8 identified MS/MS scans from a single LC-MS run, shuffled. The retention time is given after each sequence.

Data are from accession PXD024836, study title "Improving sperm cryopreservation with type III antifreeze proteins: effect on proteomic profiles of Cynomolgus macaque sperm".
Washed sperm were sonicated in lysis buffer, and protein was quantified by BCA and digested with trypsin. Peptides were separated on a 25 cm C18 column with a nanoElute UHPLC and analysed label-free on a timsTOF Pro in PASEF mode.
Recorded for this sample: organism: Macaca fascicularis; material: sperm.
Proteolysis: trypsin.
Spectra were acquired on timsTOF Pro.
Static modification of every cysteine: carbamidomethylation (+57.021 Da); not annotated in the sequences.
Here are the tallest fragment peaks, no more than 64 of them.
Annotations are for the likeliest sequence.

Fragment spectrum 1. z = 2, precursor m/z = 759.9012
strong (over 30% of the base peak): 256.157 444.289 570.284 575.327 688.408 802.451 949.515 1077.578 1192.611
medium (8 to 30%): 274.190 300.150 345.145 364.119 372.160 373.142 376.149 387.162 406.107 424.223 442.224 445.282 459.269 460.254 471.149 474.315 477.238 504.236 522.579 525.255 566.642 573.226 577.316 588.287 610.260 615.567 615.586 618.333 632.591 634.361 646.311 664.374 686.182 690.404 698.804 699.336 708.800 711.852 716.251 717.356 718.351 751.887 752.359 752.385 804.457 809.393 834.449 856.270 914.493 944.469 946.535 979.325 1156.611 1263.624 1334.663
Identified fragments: y2 274.190, b5-18 424.223, b5 442.224, y4 444.289, b6 570.284, y5 575.327, y10-17^2 588.287, y6 688.408, b7-18 699.336, b7 717.356, y7 802.451, b9 944.469, y8 949.515, y9 1077.578, y10 1192.611, y11 1263.624, y12 1334.663
Matches:
  LAAADQFNIMGIVR [0.99]
Eluted at 62.8 min

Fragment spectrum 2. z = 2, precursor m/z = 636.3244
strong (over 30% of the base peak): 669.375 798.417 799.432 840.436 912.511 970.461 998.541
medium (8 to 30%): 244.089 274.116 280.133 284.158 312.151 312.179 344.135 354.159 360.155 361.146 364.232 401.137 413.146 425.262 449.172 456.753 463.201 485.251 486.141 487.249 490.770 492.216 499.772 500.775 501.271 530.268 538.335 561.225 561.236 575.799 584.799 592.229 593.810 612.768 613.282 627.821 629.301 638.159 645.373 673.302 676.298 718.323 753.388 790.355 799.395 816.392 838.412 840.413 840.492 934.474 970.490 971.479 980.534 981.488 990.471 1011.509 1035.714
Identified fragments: b2 274.116, y2 312.179, b3 361.146, int(LLH) 364.232, y3 425.262, y8-18^2 490.770, y8^2 499.772, y4 538.335, p-17^2 627.821, y5 669.375, y6 798.417, y8-18 980.534, y8 998.541
Matches:
  SWSLEMLLHR [0.99]
Eluted at 56.2 min

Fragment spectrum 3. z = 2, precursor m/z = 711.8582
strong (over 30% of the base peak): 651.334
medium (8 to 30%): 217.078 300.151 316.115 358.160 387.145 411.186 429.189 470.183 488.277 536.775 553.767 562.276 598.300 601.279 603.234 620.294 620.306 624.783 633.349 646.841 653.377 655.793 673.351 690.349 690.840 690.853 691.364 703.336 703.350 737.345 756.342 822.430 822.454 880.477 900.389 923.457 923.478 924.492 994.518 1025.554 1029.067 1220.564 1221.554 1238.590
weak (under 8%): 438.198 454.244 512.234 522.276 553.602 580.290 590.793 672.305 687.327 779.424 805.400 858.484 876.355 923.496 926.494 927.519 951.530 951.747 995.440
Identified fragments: b3 300.151, int(LDE) 358.160, b4-18 411.186, b4 429.189, y4 488.277, y9-17^2 553.767, y9^2 562.276, b6 601.279, y5 651.334, p-17^2 703.350, y6-17 805.400, y6 822.454, y7 923.496, y8 994.518, y10-18 1220.564, y10-17 1221.554, y10 1238.590
Matches:
  ALDEATK[Carbamyl]YALER [0.90]
Eluted at 31.3 min

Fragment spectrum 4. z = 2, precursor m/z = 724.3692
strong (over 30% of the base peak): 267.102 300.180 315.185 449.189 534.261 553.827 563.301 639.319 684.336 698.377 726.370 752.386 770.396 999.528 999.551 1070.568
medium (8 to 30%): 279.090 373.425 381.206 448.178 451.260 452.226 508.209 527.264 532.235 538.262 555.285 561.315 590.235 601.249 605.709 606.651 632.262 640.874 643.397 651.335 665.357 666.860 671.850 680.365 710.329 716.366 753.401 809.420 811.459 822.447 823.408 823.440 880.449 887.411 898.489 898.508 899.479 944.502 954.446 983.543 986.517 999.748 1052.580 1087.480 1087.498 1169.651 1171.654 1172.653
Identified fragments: b2 279.090, b5-18 532.235, y5 561.315, y12^2 666.860, y6-18 680.365, y6 698.377, y7 811.459, b8 887.411, y8 898.508, y9 999.551, y10-18 1052.580, y10 1070.568, b10 1087.498, y11 1169.651
Matches:
  DYVATSIHEAITK [0.99]
Eluted at 43.4 min

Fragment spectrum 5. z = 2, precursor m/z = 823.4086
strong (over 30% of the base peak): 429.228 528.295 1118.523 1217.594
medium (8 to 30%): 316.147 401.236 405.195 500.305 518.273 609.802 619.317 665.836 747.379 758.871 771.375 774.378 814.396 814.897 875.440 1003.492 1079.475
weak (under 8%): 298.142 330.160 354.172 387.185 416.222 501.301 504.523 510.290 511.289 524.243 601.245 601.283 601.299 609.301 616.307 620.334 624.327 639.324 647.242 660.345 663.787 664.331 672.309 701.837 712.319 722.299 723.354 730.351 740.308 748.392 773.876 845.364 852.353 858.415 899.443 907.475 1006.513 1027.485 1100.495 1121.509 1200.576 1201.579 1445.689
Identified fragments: b3-18 298.142, b3 316.147, int(TDL) 330.160, y3-18 387.185, a4 401.236, y3 405.195, b4 429.228, a5 500.305, b5-18 510.290, y4 518.273, b5 528.295, y10^2 609.301, y10^2 M+1 609.802, y5 619.317, y11^2 665.836, y12^2 723.354, y6-17 730.351, y6 747.379, b7 771.375, y13^2 773.876, y13^2 M+1 774.378, p-18^2 814.396, p-17^2 814.897, y7-17 858.415, y7 875.440, b8 899.443, y8 1003.492, b9 1027.485, y9-18 1100.495, y9 1118.523, y10-17 1200.576, y10-17 M+1 1201.579, y10 1217.594, y12 1445.689
Matches:
  VTDLVN[Deamidated]QQQTLEEK [0.85]
  VTDLVNQ[Deamidated]QQTLEEK [0.10]
Localization is not certain.
Eluted at 22.7 min

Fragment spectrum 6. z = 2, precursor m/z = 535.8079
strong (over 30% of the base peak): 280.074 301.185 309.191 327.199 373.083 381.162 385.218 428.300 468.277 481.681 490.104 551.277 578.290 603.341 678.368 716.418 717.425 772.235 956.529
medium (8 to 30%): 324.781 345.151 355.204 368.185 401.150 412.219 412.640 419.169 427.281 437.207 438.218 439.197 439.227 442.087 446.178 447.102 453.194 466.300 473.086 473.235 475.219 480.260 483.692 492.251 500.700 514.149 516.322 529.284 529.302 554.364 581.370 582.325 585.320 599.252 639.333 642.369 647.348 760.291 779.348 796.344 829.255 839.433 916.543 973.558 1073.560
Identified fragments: a4 327.199, b4 355.204, y3-18 385.218, b5 468.277, y4-17 473.235, b6 581.370, y5-18 585.320, y5 603.341, y6 716.418, y8 916.543, y9-17 956.529, y9 973.558
Matches:
  PGSLLLSQQK [0.95]
Eluted at 16.6 min

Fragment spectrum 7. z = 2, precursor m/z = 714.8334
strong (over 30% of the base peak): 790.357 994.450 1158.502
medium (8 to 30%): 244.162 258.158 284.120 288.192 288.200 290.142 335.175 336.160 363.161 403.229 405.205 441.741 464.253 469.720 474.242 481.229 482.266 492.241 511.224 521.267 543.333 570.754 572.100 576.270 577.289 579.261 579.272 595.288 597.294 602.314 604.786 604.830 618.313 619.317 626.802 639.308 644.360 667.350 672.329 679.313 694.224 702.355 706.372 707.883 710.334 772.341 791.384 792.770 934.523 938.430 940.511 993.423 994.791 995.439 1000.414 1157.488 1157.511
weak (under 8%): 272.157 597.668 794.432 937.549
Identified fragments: a3 244.162, b3 272.157, y2 288.200, y3 403.229, b5 492.241, y10^2 579.261, y5 618.313, y11-18^2 626.802, b6 639.308, y7 790.357, y9 994.450, y10 1157.511
Matches:
  SAIYGFGDQSN[Deamidated]LR [0.98]
Eluted at 37.6 min

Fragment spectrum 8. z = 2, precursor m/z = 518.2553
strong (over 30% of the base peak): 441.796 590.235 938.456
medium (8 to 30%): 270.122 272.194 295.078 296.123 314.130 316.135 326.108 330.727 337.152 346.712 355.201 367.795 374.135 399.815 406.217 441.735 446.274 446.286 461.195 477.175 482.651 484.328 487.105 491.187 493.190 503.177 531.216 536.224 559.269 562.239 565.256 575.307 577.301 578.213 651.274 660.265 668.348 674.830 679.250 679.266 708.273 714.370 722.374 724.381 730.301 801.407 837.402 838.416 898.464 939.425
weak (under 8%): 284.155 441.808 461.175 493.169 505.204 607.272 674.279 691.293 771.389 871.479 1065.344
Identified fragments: b3-18 296.123, b3 314.130, y3 446.274, b4 461.195, a5 562.239, y4 575.307, int(DFEW) 578.213, b5 590.235, y5 722.374, y6 837.402, y7 938.456
Matches:
  PTDFEWLK [0.98]
Eluted at 45.4 min